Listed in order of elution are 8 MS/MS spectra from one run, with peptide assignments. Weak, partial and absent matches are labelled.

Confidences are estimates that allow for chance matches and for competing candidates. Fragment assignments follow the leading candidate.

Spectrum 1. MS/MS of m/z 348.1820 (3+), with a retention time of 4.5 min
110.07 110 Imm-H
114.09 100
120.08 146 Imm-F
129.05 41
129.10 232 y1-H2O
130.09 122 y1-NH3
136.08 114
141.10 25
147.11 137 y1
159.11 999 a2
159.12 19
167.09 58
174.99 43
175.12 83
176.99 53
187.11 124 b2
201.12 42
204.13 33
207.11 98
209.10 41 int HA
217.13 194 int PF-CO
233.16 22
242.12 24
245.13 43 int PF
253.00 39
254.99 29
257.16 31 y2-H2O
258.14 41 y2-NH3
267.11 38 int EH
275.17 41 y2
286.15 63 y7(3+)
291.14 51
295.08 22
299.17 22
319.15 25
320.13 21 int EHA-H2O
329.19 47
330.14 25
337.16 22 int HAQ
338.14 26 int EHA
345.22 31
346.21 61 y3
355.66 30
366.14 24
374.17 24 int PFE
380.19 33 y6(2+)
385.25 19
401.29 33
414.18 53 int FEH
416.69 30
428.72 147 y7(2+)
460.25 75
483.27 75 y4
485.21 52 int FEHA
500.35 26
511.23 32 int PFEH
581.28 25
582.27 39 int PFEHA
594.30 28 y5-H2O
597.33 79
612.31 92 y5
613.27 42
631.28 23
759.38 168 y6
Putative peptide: SVPFEHAQK
Reliability: 0.99
Lower-ranked matches: -
Elemental formula: C47H71N13O14
Precursor mass error: -0.2 ppm
Share of listed intensity explained: 69%
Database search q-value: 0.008
Source protein: KRR1 small subunit processome component homolog (krr1, Q54UU6)

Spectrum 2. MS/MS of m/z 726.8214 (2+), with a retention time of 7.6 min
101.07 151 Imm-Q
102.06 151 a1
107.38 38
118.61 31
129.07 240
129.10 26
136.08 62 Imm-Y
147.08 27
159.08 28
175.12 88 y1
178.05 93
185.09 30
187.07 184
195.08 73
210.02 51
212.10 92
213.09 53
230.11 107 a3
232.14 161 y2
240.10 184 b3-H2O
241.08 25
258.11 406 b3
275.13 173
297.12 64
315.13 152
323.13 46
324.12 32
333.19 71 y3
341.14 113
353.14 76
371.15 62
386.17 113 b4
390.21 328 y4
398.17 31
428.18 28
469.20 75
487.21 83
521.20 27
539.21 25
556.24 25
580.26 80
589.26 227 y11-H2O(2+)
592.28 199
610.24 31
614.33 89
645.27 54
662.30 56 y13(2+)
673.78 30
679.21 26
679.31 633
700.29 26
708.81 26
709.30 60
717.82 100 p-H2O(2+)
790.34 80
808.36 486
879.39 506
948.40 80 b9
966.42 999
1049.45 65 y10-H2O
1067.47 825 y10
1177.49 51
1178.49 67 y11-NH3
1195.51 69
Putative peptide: EAGQGVNEYDGTGR
Reliability: 0.85
Lower-ranked matches: something unlisted 0.15
Elemental formula: C58H89N19O25
Precursor mass error: +0.4 ppm
Share of listed intensity explained: 37%
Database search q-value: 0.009

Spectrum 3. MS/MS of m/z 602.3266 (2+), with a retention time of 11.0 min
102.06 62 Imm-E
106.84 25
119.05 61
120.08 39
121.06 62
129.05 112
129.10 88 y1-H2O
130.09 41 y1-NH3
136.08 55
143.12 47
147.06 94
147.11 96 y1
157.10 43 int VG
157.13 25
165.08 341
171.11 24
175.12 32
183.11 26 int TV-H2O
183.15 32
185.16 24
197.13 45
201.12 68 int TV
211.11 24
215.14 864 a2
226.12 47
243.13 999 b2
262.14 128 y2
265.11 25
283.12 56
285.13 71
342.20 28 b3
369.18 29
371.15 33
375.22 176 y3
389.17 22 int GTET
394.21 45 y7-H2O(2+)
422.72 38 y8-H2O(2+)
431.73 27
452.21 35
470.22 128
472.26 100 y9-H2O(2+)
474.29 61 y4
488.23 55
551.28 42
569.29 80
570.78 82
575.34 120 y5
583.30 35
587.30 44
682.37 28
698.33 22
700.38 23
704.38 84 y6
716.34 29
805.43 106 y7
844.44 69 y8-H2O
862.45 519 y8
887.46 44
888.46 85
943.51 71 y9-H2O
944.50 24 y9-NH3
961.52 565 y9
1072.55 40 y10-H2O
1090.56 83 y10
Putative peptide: LEVGTETVIDK
Reliability: 0.99
Lower-ranked matches: -
Elemental formula: C52H90N12O20
Precursor mass error: -0.7 ppm
Share of listed intensity explained: 69%
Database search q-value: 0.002
Source protein: Hydroxymethylglutaryl-CoA synthase A (hgsA, P54872)

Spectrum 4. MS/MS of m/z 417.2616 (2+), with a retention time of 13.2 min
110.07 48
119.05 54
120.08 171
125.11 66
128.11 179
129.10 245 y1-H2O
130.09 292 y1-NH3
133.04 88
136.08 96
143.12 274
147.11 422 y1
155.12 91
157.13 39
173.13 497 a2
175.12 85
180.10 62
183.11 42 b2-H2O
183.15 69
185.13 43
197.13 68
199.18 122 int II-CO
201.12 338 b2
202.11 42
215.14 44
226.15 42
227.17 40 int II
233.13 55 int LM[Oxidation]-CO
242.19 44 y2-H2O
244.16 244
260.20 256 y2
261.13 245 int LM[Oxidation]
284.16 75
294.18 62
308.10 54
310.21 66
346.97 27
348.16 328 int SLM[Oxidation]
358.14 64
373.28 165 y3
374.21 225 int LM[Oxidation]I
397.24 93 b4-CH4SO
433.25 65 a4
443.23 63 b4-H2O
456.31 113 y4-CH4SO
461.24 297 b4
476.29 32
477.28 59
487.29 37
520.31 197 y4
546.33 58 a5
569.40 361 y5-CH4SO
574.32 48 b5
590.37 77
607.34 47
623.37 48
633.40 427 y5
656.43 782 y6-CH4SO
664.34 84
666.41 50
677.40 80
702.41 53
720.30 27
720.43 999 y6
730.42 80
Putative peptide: LSLM[Oxidation]IIK
Reliability: 0.98
Lower-ranked matches: -
Elemental formula: C38H72N8O10S
Precursor mass error: -0.7 ppm
Share of listed intensity explained: 71%

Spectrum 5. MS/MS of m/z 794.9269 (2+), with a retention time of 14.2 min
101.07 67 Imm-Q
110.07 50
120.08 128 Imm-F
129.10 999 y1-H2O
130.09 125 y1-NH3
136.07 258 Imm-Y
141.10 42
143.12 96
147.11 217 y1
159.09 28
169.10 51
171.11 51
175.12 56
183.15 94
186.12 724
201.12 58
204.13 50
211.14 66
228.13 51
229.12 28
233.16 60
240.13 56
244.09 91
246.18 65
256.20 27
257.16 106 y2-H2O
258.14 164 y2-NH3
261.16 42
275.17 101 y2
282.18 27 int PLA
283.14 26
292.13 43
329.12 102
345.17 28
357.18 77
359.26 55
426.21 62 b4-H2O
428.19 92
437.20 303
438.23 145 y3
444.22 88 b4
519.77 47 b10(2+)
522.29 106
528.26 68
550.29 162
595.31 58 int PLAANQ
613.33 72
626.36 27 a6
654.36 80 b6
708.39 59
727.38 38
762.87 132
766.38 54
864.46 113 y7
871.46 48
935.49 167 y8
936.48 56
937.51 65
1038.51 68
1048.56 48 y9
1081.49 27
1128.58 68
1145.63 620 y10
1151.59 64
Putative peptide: [Gln->pyro-Glu]-QFGKPLAANQLYQK
Reliability: 0.99
Lower-ranked matches: -
Elemental formula: C74H113N19O20
Precursor mass error: -1.1 ppm
Share of listed intensity explained: 50%
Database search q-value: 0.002
Source protein: Glutaryl-CoA dehydrogenase, mitochondrial (gcdh, Q54R47)

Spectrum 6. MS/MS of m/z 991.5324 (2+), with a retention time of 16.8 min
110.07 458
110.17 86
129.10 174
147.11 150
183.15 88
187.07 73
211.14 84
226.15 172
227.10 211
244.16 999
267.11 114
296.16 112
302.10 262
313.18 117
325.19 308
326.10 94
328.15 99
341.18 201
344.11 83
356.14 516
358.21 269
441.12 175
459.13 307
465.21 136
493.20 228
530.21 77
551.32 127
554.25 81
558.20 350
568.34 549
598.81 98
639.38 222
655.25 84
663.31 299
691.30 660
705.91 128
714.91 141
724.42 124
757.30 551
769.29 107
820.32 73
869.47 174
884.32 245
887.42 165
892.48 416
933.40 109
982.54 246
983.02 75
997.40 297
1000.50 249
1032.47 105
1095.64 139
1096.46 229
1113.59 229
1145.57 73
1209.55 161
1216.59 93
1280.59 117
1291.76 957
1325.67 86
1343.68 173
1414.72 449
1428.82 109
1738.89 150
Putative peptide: unidentified

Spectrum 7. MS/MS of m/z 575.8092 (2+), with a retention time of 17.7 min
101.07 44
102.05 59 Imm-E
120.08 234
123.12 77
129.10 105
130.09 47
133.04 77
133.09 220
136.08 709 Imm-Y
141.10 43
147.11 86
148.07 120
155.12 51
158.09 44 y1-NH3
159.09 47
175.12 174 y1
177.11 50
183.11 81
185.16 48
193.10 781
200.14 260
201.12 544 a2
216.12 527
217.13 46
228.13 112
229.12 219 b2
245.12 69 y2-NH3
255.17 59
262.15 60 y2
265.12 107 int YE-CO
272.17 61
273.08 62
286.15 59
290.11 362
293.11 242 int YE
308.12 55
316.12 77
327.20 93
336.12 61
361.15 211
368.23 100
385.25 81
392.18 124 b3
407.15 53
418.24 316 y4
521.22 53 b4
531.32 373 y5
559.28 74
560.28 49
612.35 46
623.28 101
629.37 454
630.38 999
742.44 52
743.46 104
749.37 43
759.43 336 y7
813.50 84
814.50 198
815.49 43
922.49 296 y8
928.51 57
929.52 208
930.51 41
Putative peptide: DLYEVLGVSR
Reliability: 0.95
Lower-ranked matches: -
Elemental formula: C51H83N13O17
Precursor mass error: +0.7 ppm
Share of listed intensity explained: 35%
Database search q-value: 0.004
Source protein: Heat shock protein DnaJ family protein (DDB_G0278789, Q54XR6)

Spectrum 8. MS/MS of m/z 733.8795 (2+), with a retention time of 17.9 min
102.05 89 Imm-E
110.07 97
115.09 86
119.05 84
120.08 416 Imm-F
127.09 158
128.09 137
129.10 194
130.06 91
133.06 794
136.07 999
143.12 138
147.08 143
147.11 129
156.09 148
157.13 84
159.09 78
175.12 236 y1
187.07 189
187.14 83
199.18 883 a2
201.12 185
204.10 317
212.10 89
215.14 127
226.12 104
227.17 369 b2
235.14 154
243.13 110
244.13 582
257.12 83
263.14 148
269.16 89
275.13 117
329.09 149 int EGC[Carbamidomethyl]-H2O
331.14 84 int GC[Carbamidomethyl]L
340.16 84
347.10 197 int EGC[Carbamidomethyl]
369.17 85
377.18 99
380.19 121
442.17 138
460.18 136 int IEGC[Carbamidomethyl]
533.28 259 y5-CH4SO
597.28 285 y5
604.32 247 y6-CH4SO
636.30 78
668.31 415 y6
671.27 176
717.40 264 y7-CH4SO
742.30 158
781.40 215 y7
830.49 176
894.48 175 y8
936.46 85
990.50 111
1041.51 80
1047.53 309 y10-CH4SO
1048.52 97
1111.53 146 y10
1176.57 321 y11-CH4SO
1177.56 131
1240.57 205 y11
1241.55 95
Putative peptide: LIEGC[Carbamidomethyl]LLAGFAM[Oxidation]R
Reliability: 0.95
Lower-ranked matches: -
Elemental formula: C64H107N17O18S2
Precursor mass error: +1.6 ppm
Share of listed intensity explained: 42%
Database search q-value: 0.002
Source protein: NADH dehydrogenase [ubiquinone] flavoprotein 1, mitochondrial (ndufv1, Q54I90)

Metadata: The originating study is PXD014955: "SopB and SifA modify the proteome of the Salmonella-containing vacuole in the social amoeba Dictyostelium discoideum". Organisms in this study: Dictyostelium discoideum and Salmonella enterica subsp. enterica serovar Typhimurium str. 14028S. Experimental condition: fraction: gel slice 6. The digesting enzyme was trypsin. Spectra from Q Exactive, fragmentation method HCD.